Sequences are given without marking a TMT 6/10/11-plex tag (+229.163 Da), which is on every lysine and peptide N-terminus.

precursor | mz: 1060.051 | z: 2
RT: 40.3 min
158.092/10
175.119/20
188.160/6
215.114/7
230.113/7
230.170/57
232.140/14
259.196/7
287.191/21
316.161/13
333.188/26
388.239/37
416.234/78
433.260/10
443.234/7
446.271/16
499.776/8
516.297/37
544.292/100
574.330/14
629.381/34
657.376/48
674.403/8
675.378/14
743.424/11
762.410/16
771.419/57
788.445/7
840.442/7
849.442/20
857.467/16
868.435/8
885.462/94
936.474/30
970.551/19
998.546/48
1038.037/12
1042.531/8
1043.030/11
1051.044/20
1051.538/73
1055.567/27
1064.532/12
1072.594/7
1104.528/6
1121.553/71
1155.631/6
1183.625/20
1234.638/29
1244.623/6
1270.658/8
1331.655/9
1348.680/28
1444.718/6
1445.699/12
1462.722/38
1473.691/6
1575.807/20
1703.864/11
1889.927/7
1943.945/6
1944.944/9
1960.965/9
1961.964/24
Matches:
  GEQLNNLGQSSSTQITGR | 99%
Theoretical neutral mass: 2118.0868 Da; Cleavages seen: 17 of 17; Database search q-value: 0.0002; Neutral mass: 2118.087 Da
Peak assignments: y1 (175.119); y2 (232.140); y3 (333.188); y4 (446.271); y5 (574.330); y6 (675.378); y7 (762.410); y8 (849.442); y9 (936.474); y10 (1064.532); y11 (1121.553); y12 (1234.638); y13 (1348.680); y14 (1462.722); y15 (1575.807); y16 (1703.864); b1 (287.191); b2 (416.234); b3 (544.292); b4 (657.376); b5 (771.419); b6 (885.462); b7 (998.546); b8 (1055.567); b9 (1183.625); b10 (1270.658); b12 (1444.718); y1-NH3 (158.092); y2-NH3 (215.114); y3-NH3 (316.161); y11-NH3 (1104.528); y13-NH3 (1331.655); y14-NH3 (1445.699); b6-NH3 (868.435); a1 (259.196); a2 (388.239); a3 (516.297); a4 (629.381); a5 (743.424); a6 (857.467); a7 (970.551); a9 (1155.631); prec-H2O++ (1051.044); prec-NH3++ (1051.538); int. TQ (230.113); intact tag (230.170)

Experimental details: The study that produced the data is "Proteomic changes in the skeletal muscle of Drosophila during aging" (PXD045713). The sample was sourced from Drosophila melanogaster. Experimental condition: run type: fraction series; strain: w1118; material: thorax (skeletal muscle), male; mixed conditions: age 1 week and 8 weeks; fraction: 12. Peptides were generated by digestion with trypsin. Spectra were acquired by HCD fragmentation; the instrument was Orbitrap Fusion.